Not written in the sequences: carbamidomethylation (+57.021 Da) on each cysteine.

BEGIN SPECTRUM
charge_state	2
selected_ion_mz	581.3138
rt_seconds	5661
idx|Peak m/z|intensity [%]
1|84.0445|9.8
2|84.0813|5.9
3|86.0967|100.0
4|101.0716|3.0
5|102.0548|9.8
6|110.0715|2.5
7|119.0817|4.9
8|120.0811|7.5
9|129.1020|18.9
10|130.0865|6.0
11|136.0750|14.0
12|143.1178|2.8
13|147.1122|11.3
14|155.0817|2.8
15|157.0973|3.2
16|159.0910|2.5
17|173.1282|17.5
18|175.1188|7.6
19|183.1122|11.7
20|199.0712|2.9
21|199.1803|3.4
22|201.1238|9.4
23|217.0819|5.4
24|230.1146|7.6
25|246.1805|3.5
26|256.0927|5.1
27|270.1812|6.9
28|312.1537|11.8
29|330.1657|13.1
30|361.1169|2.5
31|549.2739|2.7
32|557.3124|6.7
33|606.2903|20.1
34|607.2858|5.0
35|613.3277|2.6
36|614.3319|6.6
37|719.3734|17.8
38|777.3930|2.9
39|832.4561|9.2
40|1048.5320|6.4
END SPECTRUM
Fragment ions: 86.0967 (imm. L/I), 606.2903 (y5), 129.1020 (y1-H2O), 719.3734 (y6), 173.1282 (a2), 330.1657 (b3), 312.1537 (b3-H2O), 183.1122 (b2-H2O), 147.1122 (y1), 102.0548 (imm. E), 84.0445 (imm. E-H2O), 201.1238 (b2), 832.4561 (y7), 1048.5320 (y9), 130.0865 (y1-NH3), 84.0813 (imm. K-NH3), 217.0819 (int. SE), 246.1805 (y2), 199.0712 (int. SE-H2O), 549.2739 (y4), 361.1169 (int. GCE[Methyl])
Sequence: LSELLGCE[Methyl]VK
Estimated probability: 0.90
Modifications: methylation on E8 | Elemental formula: C50H88N12O17S | Error: +1.7 ppm | Cleavages seen: 8 of 9 | Order taken from the database: C7-E8

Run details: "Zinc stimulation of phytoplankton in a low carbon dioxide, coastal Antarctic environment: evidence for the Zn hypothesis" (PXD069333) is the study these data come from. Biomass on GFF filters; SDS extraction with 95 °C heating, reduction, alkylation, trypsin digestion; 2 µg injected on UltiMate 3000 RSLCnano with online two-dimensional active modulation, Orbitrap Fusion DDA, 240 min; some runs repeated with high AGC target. Experimental condition: organism: marine phytoplankton community (marine metagenome); material: seawater particulate biomass on GFF filter; setting: coastal Antarctic surface ocean, shipboard incubation; treatment: zinc. Digestion: trypsin. Recorded on Orbitrap Fusion.